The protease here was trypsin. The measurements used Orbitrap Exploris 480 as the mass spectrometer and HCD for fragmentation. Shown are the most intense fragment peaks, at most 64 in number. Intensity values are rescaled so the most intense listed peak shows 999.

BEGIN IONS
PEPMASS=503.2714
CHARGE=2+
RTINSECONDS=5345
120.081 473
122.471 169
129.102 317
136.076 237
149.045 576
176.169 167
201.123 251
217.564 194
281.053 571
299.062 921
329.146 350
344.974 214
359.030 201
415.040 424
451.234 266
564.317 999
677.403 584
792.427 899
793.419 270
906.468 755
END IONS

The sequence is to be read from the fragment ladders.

Precursor m/z 503.2714, charge 2+, neutral mass 1004.528 Da.

y series | from C-terminus | start H2O + H+ (19.018):
y? 451.234: +432.216 = a gap, left open
y? 564.317: +113.083 = L/I
y? 677.403: +113.086 = L/I
y? 792.427: +115.024 = D
y? 906.468: +114.041 = N
Last y ion to whole peptide (MH+): 99.07 = V

Reading, N- to C-terminus: VNDLL(432.216 Da) (unresolved stretches are given as masses). Read L as L or I.

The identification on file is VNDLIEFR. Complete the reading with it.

- EFR: calculated 432.212, observed 432.216
Peptide mass: 1004.529 Da (calculated).

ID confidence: near certain, 99%
Peaks accounted for:
120.081 → Imm-F
329.146 → b(3)
451.234 → y(3)
564.317 → y(4)
677.403 → y(5)
792.427 → y(6)
906.468 → y(7)